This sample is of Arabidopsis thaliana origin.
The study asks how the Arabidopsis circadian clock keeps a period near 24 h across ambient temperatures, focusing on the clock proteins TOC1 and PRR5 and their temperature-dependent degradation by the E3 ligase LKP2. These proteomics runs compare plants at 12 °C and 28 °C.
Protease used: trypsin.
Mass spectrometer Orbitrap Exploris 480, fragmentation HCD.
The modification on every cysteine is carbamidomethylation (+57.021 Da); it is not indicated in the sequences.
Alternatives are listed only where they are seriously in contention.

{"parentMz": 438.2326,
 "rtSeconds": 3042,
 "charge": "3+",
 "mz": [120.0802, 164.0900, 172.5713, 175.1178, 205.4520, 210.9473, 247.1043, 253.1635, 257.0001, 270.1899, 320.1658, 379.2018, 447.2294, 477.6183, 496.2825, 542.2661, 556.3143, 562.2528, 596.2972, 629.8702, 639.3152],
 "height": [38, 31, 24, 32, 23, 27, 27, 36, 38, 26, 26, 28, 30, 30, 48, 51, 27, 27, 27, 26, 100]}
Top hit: NKFGNLPYGFR - 0.99
Elemental formula: C62H89N17O15 | Calculated monoisotopic mass: 1311.6724 Da | Error: +2.7 ppm | Matched intensity: 42% | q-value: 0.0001
Fragment matches: 175.1178: y1, 379.2018: y3, 542.2661: y4, 639.3152: y5, 320.1658: y5(2+), 447.2294: b4, 120.0802: imm F